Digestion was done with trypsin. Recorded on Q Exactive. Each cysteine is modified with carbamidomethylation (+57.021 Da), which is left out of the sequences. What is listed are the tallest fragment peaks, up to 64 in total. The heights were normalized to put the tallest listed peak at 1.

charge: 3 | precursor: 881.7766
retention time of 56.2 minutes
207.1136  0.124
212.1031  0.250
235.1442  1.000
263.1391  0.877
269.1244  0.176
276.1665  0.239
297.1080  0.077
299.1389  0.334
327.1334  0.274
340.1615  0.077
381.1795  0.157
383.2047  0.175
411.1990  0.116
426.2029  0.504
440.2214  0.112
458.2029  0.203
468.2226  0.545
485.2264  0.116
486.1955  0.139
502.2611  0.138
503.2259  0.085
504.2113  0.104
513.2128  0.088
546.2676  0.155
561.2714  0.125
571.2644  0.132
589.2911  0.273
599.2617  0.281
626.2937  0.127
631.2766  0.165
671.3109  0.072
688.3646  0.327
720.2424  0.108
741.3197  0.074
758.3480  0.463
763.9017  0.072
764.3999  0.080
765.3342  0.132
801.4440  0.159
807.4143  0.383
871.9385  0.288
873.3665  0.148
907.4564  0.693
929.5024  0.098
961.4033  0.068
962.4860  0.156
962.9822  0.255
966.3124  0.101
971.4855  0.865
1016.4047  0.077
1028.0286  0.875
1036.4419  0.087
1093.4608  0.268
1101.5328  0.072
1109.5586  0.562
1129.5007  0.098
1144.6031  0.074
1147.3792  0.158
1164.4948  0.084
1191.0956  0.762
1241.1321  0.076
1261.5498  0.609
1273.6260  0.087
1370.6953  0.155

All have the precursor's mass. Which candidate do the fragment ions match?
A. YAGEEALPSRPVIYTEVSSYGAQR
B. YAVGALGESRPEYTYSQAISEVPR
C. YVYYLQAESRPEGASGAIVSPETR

Option C.

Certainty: 99%
Fragment assignments:
235.1442 a2
263.1391 b2
1028.0286 b19^2
971.4855 y19^2
1191.0956 y22^2
907.4564 y18^2
1109.5586 y21^2
426.2029 b3
807.4143 y16^2
299.1389 int YY-28
688.3646 y6
871.9385 y17^2
327.1334 int YY
589.2911 y5
962.9822 y19-17^2
276.1665 y2
383.2047 int RPE
801.4440 y7
962.4860 y19-18^2
1370.6953 b11
502.2611 y4
571.2644 b4-18
440.2214 int YYL
929.5024 y9
1273.6260 b10
764.3999 y15^2+i
1144.6031 y12
763.9017 y15^2